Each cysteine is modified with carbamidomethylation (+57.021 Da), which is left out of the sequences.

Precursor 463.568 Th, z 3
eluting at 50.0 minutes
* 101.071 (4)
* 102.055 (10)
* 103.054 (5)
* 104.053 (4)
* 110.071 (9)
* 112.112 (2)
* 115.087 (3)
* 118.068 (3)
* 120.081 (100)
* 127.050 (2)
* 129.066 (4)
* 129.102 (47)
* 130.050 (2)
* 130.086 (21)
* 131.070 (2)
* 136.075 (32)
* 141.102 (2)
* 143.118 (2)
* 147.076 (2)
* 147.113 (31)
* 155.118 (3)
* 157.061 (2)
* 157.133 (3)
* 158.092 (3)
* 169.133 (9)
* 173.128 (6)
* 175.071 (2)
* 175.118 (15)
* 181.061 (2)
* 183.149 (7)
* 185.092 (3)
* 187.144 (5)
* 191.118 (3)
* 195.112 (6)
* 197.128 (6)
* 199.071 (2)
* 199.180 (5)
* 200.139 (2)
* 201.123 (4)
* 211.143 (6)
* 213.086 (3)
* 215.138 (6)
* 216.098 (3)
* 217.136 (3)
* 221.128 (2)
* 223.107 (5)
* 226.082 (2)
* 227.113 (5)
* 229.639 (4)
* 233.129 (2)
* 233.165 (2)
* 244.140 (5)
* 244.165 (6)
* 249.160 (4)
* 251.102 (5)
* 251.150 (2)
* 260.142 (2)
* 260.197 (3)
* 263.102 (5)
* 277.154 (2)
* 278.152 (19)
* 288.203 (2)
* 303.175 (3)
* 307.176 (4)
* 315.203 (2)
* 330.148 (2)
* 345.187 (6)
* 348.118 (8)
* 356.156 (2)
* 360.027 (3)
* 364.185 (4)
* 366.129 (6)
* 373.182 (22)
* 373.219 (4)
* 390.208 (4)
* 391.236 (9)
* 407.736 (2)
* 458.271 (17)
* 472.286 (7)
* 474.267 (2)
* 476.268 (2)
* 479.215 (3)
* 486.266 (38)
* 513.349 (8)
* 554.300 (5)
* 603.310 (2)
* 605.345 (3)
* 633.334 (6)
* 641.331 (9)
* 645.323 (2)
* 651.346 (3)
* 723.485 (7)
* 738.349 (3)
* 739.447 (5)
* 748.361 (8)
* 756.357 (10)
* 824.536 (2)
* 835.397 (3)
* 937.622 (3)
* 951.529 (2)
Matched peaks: 102.055: immonium E | 104.053: immonium M | 120.081: immonium F | 129.102: y(1)-H2O | 130.086: y(1)-NH3 | 136.075: immonium Y | 147.113: y(1) | 223.107: internal-SY-CO | 227.113: b(2)-NH3 | 244.140: b(2) | 249.160: internal-YI-CO | 251.102: internal-SY | 260.142: y(2)-H2O | 263.102: internal-FD | 277.154: internal-YI | 278.152: y(2) | 345.187: a(3) | 348.118: internal-DSY-H2O | 356.156: b(3)-NH3 | 364.185: internal-SYI | 366.129: internal-DSY | 373.182: b(3) | 391.236: y(3) | 458.271: a(4) | 479.215: internal-DSYI | 486.266: b(4) | 554.300: y(4) | 633.334: b(5) | 641.331: y(5) | 738.349: y(6)-H2O | 748.361: b(6) | 756.357: y(6) | 835.397: b(7)
Plausible peptides: {"SREIFDSYIMK": "99%"}
Modifications: none
Chemical formula: C62H97N15O19S
Monoisotopic mass: 1387.6806 Da
From protein: Beta-adrenergic receptor kinase 1 (Grk2, Q99MK8)
Location: 105-115
Organism: Mus musculus

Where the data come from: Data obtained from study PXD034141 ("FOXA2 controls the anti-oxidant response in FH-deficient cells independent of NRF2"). Source species: Mus musculus. Conditions of this sample: strain: Fh1-/- clone 1 cell line; material: cells; genotype: Fh1 knockout; time: 48 hours culture; extract: RIME immunoprecipitation, on-bead tryptic digest. Protease for the digest: trypsin. Instrument used: Q Exactive HF. Fragmentation used: HCD.